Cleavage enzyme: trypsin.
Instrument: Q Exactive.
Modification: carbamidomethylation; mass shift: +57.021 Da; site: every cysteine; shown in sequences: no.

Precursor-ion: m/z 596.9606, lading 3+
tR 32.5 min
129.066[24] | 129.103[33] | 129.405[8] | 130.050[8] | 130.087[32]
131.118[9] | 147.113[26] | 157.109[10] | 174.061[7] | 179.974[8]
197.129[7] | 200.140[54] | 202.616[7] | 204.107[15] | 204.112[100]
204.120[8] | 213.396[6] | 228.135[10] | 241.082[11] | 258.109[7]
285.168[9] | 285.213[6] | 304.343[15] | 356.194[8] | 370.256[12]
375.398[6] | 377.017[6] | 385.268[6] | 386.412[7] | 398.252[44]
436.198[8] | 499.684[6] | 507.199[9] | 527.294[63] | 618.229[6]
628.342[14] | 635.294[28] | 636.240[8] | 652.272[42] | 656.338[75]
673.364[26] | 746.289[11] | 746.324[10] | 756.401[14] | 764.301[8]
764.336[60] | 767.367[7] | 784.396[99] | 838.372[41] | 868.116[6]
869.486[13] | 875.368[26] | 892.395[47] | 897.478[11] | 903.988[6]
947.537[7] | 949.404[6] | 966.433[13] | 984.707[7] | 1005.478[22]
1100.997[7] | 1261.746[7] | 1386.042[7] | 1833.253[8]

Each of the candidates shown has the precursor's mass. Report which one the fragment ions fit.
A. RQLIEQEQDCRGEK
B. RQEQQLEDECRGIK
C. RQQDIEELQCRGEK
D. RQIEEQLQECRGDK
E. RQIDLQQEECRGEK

Result: D, RQIEEQLQECRGDK.

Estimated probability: 0.99
Peaks accounted for: y1 +K at 147.113; y5 at 635.294; y6 +E at 764.336; y7 +Q at 892.395; y8 +L at 1005.478; b2 +RQ at 285.168; b3 +I at 398.252; b4 +E at 527.294; b5 +E at 656.338; b6 +Q at 784.396; b7 +L at 897.478; y1-H2O at 129.103; y1-NH3 at 130.087; y6-H2O at 746.324; y7-NH3 at 875.368; b6-NH3 at 767.367; a3 at 370.256; a5 at 628.342; a6 at 756.401; a7 at 869.486; int EQ at 258.109